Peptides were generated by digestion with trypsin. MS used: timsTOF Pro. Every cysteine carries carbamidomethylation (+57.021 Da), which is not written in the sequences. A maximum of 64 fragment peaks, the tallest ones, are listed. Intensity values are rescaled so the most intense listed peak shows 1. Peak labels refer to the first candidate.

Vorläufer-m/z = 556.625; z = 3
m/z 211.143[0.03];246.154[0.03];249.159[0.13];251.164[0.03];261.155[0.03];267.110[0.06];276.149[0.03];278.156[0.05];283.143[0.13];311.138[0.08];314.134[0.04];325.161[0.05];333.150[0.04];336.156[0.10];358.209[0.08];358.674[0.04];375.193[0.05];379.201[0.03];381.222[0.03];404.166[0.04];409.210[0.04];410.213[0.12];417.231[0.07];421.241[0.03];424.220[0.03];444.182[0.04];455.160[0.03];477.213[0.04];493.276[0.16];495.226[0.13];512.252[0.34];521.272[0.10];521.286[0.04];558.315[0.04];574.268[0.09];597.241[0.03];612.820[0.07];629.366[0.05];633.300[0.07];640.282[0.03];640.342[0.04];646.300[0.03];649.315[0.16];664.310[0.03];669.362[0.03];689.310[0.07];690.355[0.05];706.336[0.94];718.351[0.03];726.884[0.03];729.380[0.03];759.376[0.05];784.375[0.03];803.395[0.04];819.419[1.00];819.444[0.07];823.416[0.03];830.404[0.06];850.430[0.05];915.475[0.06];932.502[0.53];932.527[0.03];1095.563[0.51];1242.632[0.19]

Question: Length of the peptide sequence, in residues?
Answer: The peptide is 14 residues long.

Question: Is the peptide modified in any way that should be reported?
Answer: No reportable modification.

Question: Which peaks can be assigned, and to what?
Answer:
- y_2 +AR, 246.154
- y_3 +E, 375.193
- y_4 +H, 512.252
- y_5 +H, 649.315
- y_5++, 325.161
- y_6 +G, 706.336
- y_7 +I, 819.419
- y_7++, 410.213
- y_8 +I, 932.502
- y_9 +Y, 1095.563
- y_10 +F, 1242.632
- y_12++ +PL, 726.884
- y_4-NH3, 495.226
- y_6-NH3, 689.310
- y_8-NH3, 915.475
- y_10-H2O++, 612.820
- y_11-H2O++, 669.362
- b_4-NH3, 409.210
- b_6-H2O, 718.351
- internal PL, 211.143
- internal FY-CO, 283.143
- internal FY, 311.138
- internal PLF, 358.209
- internal HHE, 404.166
- internal LFY, 424.220
- internal PLFY, 521.272

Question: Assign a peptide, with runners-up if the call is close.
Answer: NTPLFYIIGHHEAR (0.99)